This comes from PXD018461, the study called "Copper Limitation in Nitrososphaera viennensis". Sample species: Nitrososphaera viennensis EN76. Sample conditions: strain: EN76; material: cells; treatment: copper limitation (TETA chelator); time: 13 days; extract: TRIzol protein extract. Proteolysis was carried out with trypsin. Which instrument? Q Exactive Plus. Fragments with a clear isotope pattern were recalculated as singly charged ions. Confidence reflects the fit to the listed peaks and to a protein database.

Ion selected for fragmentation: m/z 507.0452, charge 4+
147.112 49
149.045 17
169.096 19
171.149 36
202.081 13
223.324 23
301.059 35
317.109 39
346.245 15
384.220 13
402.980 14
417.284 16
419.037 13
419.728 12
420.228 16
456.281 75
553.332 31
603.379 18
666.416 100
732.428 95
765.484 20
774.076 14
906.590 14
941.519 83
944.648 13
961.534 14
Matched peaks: 147.112 y1 +K, 346.245 y3 +KA, 417.284 y4 +A, 603.379 y6 +SV, 732.428 y7 +E, 456.281 b4, 553.332 b5 +P, 666.416 b6 +I, 765.484 b7 +V, 202.081 SN internal, 317.109 SND internal
Best hit: DVKLPIVVSNDIESVAKAK (very strong)
Mods: none
Formula: C90H157N23O29
Bonds covered: 9 of 18
From protein: 50S ribosomal protein L4p (rpl4p, A0A060HNB3)
Protein positions: 146-164